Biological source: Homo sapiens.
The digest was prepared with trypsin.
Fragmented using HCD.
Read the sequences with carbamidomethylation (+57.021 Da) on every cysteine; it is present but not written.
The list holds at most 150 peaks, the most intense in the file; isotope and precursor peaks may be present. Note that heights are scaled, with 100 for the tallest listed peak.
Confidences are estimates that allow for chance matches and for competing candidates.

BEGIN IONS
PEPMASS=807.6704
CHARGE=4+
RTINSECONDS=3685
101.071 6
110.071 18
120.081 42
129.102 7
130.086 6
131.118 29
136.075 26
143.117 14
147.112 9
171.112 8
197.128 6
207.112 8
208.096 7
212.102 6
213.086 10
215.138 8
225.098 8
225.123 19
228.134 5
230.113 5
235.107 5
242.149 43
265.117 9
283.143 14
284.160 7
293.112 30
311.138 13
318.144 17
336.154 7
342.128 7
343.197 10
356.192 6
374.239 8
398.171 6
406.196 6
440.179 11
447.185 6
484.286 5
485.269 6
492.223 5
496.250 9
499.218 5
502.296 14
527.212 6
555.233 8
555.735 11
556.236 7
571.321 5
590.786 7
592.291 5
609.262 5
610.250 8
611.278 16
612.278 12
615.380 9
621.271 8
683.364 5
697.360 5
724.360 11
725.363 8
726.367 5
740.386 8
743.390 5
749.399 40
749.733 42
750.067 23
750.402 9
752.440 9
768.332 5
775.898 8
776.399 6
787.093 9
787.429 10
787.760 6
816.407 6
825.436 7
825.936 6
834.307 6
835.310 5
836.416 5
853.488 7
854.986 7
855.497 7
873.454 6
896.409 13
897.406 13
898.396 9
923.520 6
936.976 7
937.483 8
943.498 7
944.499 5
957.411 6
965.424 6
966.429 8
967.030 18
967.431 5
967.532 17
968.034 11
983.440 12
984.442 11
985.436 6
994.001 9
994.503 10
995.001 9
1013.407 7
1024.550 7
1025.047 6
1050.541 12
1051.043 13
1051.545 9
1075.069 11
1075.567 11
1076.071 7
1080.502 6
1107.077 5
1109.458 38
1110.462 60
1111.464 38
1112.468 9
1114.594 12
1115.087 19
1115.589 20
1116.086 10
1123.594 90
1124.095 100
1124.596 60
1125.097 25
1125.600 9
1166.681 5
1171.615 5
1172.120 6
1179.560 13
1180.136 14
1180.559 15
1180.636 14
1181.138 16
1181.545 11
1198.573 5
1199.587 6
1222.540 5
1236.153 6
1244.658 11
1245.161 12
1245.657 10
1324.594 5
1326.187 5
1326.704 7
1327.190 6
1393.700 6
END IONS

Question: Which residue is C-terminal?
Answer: K (lysine).

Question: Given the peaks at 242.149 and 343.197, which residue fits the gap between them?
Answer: gap=101.048; residue=threonine (T); residue mass=101.048

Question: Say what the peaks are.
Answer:
y1 147.11
y3 374.24
y4 502.30
y5 615.38
y6 752.44
y7 853.49
y10 1166.68
y15++ 854.99
y16++ 923.52
y17++ 967.03
y18++ 1024.55
y18+++ 683.36
y19++ 1075.07
y20++ 1123.59
y20+++ 749.40
y21++ 1180.14
y21+++ 787.09
y22++ 1244.66
y23++ 1326.19
b2 242.15
b3 343.20
y1-H2O 129.10
y1-NH3 130.09
y4-H2O 484.29
y4-NH3 485.27
y20-H2O++ 1114.59
y20-NH3++ 1115.09
y21-NH3++ 1171.62
y22-NH3++ 1236.15
b2-NH3 225.12
internal-LT-H2O 197.13
internal-SF-CO 207.11
internal-QT-H2O 212.10
internal-LT 215.14
internal-SH 225.10
internal-NL 228.13
internal-QT 230.11
internal-SF 235.11
internal-YE-CO 265.12
internal-FY-CO 283.14
internal-YE 293.11
internal-FY 311.14
internal-TSF-H2O 318.14
internal-TSF 336.15
internal-IQN 356.19
internal-SFY 398.17
internal-YEL 406.20
internal-FYE 440.18
internal-TSFY 499.22
internal-SFYE 527.21
internal-PTDSHA 609.26
immonium Q 101.07
immonium H 110.07
immonium F 120.08
immonium Y 136.08
y20+++ isotope 749.73
y20+++ 2nd isotope 750.07
y20+++ 3rd isotope 750.40
y21+++ isotope 787.43
y21+++ 2nd isotope 787.76
y17++ isotope 967.53
y17++ 2nd isotope 968.03
y18++ isotope 1025.05
y19++ isotope 1075.57
y19++ 2nd isotope 1076.07
y20-NH3++ isotope 1115.59
y20-NH3++ 2nd isotope 1116.09
y20++ isotope 1124.10
y20++ 2nd isotope 1124.60
y20++ 3rd isotope 1125.10
y21-NH3++ isotope 1172.12
y21++ isotope 1180.64
y21++ 2nd isotope 1181.14
y22++ isotope 1245.16
y22++ 2nd isotope 1245.66

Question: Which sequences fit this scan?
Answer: IQTSFYELPTDSHASLRDSLLTHIQNLK
Probability correct: 0.99

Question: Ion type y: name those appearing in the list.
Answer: y1, y3, y4, y5, y6, y7, y10, y15, y16, y17, y18, y19, y20, y21, y22 and y23.

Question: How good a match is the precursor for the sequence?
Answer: The mass error is -3.0 ppm, as the calculated m/z is 807.6728.

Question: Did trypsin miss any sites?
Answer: After R17; 1 in total.

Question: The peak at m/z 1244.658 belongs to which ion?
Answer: m/z 1244.658 is y22++: the last 22 residues (ELPTDSHASLRDSLLTHIQNLK), charge 2+.